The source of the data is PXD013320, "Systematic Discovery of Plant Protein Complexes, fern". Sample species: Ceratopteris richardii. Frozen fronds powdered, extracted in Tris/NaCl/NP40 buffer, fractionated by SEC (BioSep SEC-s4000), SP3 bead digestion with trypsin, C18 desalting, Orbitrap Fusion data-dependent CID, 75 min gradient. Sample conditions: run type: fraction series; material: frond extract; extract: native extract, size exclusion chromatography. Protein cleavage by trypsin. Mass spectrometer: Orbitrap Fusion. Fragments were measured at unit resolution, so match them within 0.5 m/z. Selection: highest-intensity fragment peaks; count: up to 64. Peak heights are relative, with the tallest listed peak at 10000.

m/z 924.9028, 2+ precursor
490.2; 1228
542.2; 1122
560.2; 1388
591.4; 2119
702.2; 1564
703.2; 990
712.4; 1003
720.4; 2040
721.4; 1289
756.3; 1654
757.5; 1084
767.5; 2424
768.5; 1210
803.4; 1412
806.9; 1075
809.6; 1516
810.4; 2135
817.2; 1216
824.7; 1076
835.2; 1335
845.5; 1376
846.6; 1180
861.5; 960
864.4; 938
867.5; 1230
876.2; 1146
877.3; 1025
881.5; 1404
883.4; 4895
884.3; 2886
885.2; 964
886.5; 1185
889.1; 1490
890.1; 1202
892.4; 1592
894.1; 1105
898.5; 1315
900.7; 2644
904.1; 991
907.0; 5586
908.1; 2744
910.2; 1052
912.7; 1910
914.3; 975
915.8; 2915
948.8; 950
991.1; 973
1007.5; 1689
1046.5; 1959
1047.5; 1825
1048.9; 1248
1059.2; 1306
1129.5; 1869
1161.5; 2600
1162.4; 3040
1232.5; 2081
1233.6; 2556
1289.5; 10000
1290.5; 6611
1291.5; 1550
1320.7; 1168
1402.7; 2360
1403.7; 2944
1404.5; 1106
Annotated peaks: 490.2: y4; 542.2: b5-H2O; 560.2: b5; 591.4: y5; 720.4: y6; 767.5: y13 2+; 803.4: b8; 867.5: y15 2+; 883.4: y7; 884.3: y7 iso1; 1046.5: y8; 1129.5: b10; 1161.5: y9; 1232.5: y10; 1289.5: y11; 1290.5: y11 iso1; 1402.7: y12
Candidate sequences:
1. DTVMLGADYYETDAER [0.99]
Mods: none
Mass error: +1.5 ppm
Bond coverage: 11 of 15
Residues whose order the peaks leave open: T2-V3, D13-R16